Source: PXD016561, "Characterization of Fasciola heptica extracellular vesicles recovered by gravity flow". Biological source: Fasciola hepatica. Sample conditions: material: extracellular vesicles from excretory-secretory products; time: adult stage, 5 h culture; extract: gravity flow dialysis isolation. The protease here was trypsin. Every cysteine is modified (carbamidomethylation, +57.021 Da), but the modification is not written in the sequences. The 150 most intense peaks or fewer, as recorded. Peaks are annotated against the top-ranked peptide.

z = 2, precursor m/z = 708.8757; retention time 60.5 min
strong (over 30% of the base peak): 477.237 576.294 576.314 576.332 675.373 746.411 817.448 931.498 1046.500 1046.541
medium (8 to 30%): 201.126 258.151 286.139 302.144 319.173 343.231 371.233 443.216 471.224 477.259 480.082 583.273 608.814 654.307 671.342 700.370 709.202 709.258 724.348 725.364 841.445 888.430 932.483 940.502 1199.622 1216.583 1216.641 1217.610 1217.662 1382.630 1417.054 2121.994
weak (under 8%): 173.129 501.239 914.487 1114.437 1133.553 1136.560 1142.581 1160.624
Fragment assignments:
mz,ion
319.173,y3 +SGR
477.237,y5 +GT
576.314,y6 +V
675.373,y7 +V
746.411,y8 +A
817.448,y9 +A
931.498,y10 +N
1046.541,y11 +D
1216.641,y13 +GI
608.814,y13++
201.126,b2 +SL
371.233,b4 +GI
671.342,b7 +DNA
841.445,b9 +AV
940.502,b10 +V
302.144,y3-NH3
914.487,y10-NH3
1142.581,y12-NH3
1199.622,y13-NH3
583.273,b6-NH3
654.307,b7-NH3
724.348,b8-H2O
173.129,a2
700.370,precursor-NH3++
286.139,int. GID
Candidate: SLGIDNAAVVGTSGR [0.99]
Mods: none | Chemical formula: C58H101N19O22 | Theoretical neutral mass: 1415.7369 Da | Matched intensity: 61% | Cleavages seen: 9 of 14 | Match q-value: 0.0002 | Protein: non-specific serine/threonine protein kinase (D915_004606, A0A4E0RBQ4) | Residues whose order the peaks leave open: S1-L2, G3-I4, G11-T12, S13-R15